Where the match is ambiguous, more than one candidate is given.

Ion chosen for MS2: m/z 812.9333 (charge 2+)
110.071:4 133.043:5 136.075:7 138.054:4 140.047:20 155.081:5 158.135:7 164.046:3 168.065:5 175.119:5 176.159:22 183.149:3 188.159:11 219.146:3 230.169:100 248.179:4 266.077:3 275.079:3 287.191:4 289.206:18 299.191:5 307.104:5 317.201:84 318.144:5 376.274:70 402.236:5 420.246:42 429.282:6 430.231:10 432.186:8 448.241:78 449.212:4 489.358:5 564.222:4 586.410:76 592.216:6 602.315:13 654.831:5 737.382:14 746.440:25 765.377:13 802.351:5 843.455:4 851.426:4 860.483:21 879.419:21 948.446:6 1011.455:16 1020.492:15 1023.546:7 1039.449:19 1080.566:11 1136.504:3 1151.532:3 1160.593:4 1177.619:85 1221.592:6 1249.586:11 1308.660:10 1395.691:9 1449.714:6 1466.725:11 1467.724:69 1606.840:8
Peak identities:
m/z 133.04: immonium C(cam)
m/z 136.08: immonium Y
m/z 155.08: PG internal
m/z 230.17: whole tag
m/z 275.08: NC(+57.02) internal
m/z 289.21: a1
m/z 317.20: b1
m/z 318.14: PGY internal
m/z 376.27: y1
m/z 420.25: a2
m/z 430.23: b2-H2O
m/z 432.19: PGYN internal
m/z 448.24: b2
m/z 489.36: y2
m/z 586.41: y3
m/z 592.22: PGYNC(+57.02) internal
m/z 602.32: b4
m/z 654.83: y9²⁺
m/z 737.38: a5
m/z 746.44: y4
m/z 765.38: b5
m/z 843.46: y5-NH3
m/z 851.43: a6
m/z 860.48: y5
m/z 879.42: b6
m/z 1011.46: a7
m/z 1023.55: y6
m/z 1039.45: b7
m/z 1080.57: y7
m/z 1136.50: b8
m/z 1160.59: y8-NH3
m/z 1177.62: y8
m/z 1221.59: a9
m/z 1249.59: b9
m/z 1308.66: y9
Possible peptides:
1. (+229.16)-SMPGYNC(+57.02)PIK(+229.16) [confident]
Intensity explained: 76%
Backbone bonds with an ion: 9 of 9
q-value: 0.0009
Source protein: ADF-H domain-containing protein (NEMVEDRAFT_v1g181605, A7RT59)
Location: 260-269
Protein's organism: Nematostella vectensis
Observed mass: 1623.852 Da
Residues the ladder does not order: none

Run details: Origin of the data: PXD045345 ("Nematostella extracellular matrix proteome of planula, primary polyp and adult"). organism=Nematostella vectensis. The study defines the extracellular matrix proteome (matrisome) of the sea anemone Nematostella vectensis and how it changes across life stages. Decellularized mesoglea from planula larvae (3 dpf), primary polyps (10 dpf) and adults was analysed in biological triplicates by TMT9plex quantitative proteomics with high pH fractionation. The sample: material: decellularized mesoglea (extracellular matrix). Digested with trypsin. Data were collected on Q Exactive.